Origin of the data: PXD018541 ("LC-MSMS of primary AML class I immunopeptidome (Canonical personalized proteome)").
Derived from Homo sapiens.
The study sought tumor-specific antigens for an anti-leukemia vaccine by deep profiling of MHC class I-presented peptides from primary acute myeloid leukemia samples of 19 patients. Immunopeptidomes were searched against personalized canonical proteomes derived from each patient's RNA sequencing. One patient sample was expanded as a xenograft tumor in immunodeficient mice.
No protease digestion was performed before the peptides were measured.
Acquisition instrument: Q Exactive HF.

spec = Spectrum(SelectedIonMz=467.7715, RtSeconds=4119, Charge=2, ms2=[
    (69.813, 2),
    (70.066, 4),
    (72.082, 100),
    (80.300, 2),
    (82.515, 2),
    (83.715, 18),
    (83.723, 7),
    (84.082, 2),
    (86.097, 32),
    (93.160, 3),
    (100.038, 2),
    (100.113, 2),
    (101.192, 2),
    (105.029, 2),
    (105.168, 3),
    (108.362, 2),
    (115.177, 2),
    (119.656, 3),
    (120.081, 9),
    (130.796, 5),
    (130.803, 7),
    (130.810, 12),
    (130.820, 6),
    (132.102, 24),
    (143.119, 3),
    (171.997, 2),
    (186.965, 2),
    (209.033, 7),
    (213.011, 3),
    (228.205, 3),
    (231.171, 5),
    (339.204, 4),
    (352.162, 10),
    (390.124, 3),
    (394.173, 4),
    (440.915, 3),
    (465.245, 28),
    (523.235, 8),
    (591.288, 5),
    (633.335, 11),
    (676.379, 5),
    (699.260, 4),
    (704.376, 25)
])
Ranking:
* VHDLPAAVL (prob. 99%)
Mods: none
Elemental formula: C43H71N11O12
Theoretical neutral mass: 933.5284 Da
Precursor mass error: +0.1 ppm
Bond coverage: 5 of 8
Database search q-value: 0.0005
Protein's organism: Homo sapiens
Order taken from the database: V1-D3, P5-A6
Matched peaks: 70.066 imm. P, 72.082 imm. V, 86.097 imm. L/I, 132.102 y_1, 231.171 y_2, 339.204 int. PAAV, 352.162 b_3, 465.245 b_4, 633.335 b_6, 676.379 a_7, 704.376 b_7